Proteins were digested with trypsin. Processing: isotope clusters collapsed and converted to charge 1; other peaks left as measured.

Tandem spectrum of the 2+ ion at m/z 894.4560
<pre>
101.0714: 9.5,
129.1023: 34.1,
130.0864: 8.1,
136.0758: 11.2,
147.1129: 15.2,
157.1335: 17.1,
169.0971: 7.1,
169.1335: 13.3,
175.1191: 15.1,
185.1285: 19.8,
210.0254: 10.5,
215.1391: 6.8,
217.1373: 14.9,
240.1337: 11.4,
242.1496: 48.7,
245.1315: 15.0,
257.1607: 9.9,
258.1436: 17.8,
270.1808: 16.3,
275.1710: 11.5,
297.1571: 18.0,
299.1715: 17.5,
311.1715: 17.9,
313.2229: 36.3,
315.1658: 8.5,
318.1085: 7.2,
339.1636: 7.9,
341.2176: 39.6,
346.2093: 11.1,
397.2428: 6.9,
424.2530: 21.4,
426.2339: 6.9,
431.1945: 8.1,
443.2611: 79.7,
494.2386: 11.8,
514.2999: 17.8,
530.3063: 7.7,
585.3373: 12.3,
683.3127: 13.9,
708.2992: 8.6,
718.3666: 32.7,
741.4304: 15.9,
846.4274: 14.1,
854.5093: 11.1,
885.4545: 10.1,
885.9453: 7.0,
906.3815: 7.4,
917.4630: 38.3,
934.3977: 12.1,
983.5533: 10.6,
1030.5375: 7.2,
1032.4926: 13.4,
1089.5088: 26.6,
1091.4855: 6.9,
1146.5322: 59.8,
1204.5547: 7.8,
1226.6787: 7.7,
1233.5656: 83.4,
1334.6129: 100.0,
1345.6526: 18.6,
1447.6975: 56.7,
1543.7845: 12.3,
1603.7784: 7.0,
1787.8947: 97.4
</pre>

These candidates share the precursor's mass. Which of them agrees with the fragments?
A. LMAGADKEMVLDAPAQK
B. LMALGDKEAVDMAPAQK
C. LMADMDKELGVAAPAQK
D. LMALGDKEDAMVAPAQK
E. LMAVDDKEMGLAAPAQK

C, which is LMADMDKELGVAAPAQK. b and y ion matches: 8 for A, 8 for B, 15 for C, 8 for D and 9 for E.

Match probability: 99%
Marked peaks: imm Q at 101.0714; y1-H2O at 129.1023; y1-NH3 at 130.0864; y1 at 147.1129; a2 at 217.1373; int. AAP at 240.1337; b2 at 245.1315; y2-H2O at 257.1607; y2-NH3 at 258.1436; int. LGV at 270.1808; y2 at 275.1710; int. PAQ at 297.1571; int. GVAA at 299.1715; int. AAPA at 311.1715; y3 at 346.2093; y4-NH3 at 426.2339; b4 at 431.1945; y4 at 443.2611; y5 at 514.2999; y6 at 585.3373; y8 at 741.4304; y9 at 854.5093; prec-H2O(2+) at 885.4545; prec-NH3(2+) at 885.9453; b8 at 934.3977; y10 at 983.5533; y12 at 1226.6787; b13 at 1345.6526; y15 at 1543.7845; prec at 1787.8947
Apparently also in the isolation window: AIGVLTSGGDAQGMNAAVR (2+), giving y1 at 175.1191; b2 at 185.1285; b3 at 242.1496; b4 at 341.2176; y5 at 530.3063; y7 at 718.3666; y8 at 846.4274; y9 at 917.4630; y10 at 1032.4926; y11 at 1089.5088; y12 at 1146.5322; y13 at 1233.5656; y14 at 1334.6129; y15 at 1447.6975; y17 at 1603.7784